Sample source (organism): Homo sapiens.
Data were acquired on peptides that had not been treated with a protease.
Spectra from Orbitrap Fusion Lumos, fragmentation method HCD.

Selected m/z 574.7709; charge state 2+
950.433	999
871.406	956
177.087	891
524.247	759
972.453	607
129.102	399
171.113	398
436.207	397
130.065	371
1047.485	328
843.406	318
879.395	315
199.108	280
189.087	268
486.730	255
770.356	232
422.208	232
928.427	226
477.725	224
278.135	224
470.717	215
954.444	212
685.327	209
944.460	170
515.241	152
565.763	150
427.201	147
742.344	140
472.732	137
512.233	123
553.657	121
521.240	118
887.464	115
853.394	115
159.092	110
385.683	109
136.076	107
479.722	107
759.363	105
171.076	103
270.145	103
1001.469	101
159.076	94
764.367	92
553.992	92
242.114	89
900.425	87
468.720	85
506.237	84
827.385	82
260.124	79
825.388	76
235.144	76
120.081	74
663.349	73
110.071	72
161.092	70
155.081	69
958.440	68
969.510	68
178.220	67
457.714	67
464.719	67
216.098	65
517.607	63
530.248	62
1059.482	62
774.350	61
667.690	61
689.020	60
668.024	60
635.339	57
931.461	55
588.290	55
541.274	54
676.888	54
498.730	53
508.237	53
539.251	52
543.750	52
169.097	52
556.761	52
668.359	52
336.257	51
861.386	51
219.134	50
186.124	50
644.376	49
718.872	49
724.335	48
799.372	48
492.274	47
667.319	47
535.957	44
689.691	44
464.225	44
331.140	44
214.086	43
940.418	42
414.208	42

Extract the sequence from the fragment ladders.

Precursor (2+) at m/z 574.7709: neutral mass 1147.527 Da.

Starting from water plus a proton (19.018), the y series reads from the C-terminus:
y2 177.087: +158.069 = a gap that may be A + S, or G + T (this step gives no order)
y3 278.135: +101.048 = T
y5 521.240: +243.105 = a gap that may be D + K, or D + Q, or E + N, or G + W (this step gives no order)
y7 764.367: +243.127 = a gap that may be D + K, or R + S (this step gives no order)
y8 879.395: +115.028 = D
y9 950.433: +71.038 = A
y10 1047.485: +97.052 = P
Between the last y ion and the whole peptide (MH+): 101.05 = T

b ladder, starting at 1.007 for a proton, read from the N-terminus:
b2 199.108: +198.101 = a gap that may be P + T (this step gives no order)
b3 270.145: +71.037 = A
b5 541.274: +271.129 = a gap that may be D + R (this step gives no order)
b7 685.327: +144.053 = a gap that may be G + S (this step gives no order)
b8 871.406: +186.079 = W
b9 972.453: +101.047 = T
b10 1059.482: +87.029 = S
MH+ less water exceeds the last b ion by 71.04, corresponding to A

Across the two ladders, b 541.274 to the complement of y 764.367: 156.10 = R
Across the two ladders, b 541.274 to the complement of y 521.240: 87.03 = S
Across the two ladders, b 685.327 to the complement of y 521.240: 57.03 = G

Result: TPADRSGWTSA, 1147.526 Da (calculated).

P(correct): 99%
Matched peaks:
950.433,y9
871.406,b8
177.087,y2
524.247,y10²⁺
972.453,b9
171.113,a2
436.207,b8²⁺
1047.485,y10
843.406,a8
879.395,y8
199.108,b2
189.087,internal TS
486.730,b9²⁺
477.725,b9-H2O²⁺
278.135,y3
954.444,b9-H2O
685.327,b7
944.460,a9
515.241,y10-H2O²⁺
565.763,p-H2O²⁺
427.201,b8-H2O²⁺
521.240,y5
853.394,b8-H2O
159.092,imm W
171.076,internal TS-H2O
270.145,b3
159.076,y2-H2O
764.367,y7
260.124,y3-H2O
161.092,internal TS-CO
530.248,b10²⁺
1059.482,b10
541.274,b5
169.097,internal PA
861.386,y8-H2O
667.319,b7-H2O
331.140,internal SGW